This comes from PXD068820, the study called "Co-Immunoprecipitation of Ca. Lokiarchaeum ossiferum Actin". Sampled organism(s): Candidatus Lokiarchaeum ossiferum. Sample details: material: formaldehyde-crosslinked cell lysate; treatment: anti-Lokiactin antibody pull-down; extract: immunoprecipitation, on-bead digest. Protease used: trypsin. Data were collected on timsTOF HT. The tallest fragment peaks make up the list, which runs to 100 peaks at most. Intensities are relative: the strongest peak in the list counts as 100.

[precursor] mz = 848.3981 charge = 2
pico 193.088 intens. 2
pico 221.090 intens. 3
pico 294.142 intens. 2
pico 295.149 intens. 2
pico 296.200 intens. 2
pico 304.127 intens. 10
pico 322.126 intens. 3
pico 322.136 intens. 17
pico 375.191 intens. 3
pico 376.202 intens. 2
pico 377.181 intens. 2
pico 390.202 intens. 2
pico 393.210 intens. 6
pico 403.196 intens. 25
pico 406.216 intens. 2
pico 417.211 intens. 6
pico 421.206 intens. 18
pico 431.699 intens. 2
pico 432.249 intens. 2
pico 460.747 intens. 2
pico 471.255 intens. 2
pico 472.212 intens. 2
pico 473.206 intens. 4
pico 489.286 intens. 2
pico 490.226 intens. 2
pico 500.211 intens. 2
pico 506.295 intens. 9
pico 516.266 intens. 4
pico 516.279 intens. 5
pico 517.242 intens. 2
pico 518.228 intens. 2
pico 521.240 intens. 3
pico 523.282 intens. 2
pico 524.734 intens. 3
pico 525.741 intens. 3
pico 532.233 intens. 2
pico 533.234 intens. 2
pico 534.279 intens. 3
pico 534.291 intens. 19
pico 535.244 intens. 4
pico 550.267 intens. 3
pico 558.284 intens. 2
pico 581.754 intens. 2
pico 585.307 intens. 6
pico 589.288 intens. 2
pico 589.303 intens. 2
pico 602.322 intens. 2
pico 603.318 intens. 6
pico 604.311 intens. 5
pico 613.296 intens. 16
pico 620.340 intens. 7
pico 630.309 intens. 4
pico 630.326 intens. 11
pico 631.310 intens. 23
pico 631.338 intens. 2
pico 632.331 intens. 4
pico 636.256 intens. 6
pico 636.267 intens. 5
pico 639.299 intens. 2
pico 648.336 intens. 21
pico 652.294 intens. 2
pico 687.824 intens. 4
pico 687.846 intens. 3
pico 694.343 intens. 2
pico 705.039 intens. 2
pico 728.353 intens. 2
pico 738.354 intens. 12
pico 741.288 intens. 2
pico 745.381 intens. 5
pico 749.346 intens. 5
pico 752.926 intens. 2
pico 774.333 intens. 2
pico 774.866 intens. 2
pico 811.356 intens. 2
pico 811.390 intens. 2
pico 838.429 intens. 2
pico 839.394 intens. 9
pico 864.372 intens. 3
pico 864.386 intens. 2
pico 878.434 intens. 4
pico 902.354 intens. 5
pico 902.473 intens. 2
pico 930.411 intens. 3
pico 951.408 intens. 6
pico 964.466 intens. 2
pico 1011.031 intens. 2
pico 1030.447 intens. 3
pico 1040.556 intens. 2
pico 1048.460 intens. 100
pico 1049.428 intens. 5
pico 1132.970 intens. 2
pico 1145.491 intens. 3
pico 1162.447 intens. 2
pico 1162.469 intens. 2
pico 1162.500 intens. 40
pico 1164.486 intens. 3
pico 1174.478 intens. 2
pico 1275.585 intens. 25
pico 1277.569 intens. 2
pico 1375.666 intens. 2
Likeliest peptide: GYTVLNPSDLDDMQK, probability 99%
Chemical formula: C72H114N18O27S
Theoretical neutral mass: 1694.7822 Da
Precursor error: -0.3 ppm
Share of listed intensity explained: 69%
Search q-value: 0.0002
Source protein: 50S ribosomal protein L1 (NEF87_004208, A0ABY6HWL4)
Position in protein: 90-104
Precursor neutral mass: 1694.782 Da
Fragment annotation: {"221.090": "b2", "294.142": "a3", "304.127": "b3-H2O", "322.136": "b3", "393.210": "a4", "403.196": "b4-H2O", "406.216": "y3", "421.206": "b4", "506.295": "a5", "516.279": "b5-H2O", "521.240": "y4", "524.734": "y9²⁺", "534.291": "b5", "581.754": "y10²⁺", "620.340": "a6", "630.326": "b6-H2O", "631.310": "b6-NH3", "636.267": "y5", "648.336": "b6", "687.824": "y12²⁺", "728.353": "b7-NH3", "738.354": "y13²⁺", "745.381": "b7", "749.346": "y6", "839.394": "precursor-H2O²⁺", "864.372": "y7", "930.411": "b9-NH3", "951.408": "y8", "1030.447": "y9-H2O", "1048.460": "y9", "1145.491": "y10-NH3", "1162.500": "y10", "1275.585": "y11"}